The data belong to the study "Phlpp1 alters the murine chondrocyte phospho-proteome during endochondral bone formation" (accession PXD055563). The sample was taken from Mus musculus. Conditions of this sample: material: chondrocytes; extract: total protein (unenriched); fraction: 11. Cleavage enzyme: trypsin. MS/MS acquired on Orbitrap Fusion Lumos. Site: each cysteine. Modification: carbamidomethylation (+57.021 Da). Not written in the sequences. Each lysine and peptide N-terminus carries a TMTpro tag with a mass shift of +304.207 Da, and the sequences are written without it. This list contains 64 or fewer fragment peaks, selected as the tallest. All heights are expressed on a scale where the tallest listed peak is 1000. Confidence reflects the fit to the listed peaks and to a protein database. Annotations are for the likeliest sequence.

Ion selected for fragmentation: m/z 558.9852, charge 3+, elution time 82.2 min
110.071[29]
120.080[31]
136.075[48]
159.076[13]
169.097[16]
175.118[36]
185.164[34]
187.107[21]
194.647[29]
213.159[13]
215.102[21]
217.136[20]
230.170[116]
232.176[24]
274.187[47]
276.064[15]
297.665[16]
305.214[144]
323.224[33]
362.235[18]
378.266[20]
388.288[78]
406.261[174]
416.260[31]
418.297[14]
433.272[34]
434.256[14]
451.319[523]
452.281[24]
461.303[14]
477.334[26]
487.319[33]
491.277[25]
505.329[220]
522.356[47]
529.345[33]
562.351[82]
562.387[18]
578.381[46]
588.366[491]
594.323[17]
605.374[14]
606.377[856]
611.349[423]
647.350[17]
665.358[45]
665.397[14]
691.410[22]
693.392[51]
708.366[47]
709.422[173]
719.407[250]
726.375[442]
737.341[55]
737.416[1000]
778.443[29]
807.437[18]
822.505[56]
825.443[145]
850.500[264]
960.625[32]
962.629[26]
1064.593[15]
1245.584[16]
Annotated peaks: 451.319 [y1 +K], 611.349 [y2 +C], 726.375 [y3 +D], 825.443 [y4 +V], 406.261 [b1 +T], 505.329 [b2 +V], 606.377 [b3 +T], 737.416 [b4 +M], 850.500 [b5 +I], 1064.593 [b7 +VD], 594.323 [y2-NH3], 297.665 [y2-NH3(2+)], 708.366 [y3-H2O], 807.437 [y4-H2O], 487.319 [b2-H2O], 588.366 [b3-H2O], 719.407 [b4-H2O], 378.266 [a1], 477.334 [a2], 578.381 [a3], 709.422 [a4], 822.505 [a5], 185.164 [int(IV-CO)], 187.107 [int(VD-CO)], 213.159 [int(IV)], 215.102 [int(VD)], 276.064 [int(DC)], 305.214 [cleaved tag]
Candidate: TVTMIVDCK (confidence 99%)
PTMs: only the fixed ones
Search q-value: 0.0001